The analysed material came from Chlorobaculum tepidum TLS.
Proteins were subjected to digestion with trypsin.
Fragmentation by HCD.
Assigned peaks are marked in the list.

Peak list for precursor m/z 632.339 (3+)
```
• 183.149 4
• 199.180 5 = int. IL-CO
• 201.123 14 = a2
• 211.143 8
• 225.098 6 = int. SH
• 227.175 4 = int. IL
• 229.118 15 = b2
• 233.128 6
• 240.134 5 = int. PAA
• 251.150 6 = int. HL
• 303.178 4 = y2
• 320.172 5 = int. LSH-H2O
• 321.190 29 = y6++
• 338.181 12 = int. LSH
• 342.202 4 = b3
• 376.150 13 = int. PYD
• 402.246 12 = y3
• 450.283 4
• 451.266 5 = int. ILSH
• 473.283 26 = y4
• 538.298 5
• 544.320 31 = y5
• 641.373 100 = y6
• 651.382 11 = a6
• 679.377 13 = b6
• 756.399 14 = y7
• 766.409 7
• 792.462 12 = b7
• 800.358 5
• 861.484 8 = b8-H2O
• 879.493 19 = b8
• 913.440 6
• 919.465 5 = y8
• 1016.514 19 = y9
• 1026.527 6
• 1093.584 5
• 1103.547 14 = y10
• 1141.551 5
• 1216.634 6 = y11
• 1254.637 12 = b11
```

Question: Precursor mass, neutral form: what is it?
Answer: The m/z less the proton mass (1.00728), all multiplied by 3, is 1893.995 Da.

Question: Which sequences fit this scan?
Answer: IDILSHLSPYDPAAVQR
Reliability: 99%
Runners-up: none in contention

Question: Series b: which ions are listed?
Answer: b2, b3, b6, b7, b8 and b11.

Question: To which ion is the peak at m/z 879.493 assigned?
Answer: For m/z 879.493, the assignment is b8: the first 8 residues (IDILSHLS), charge 1+.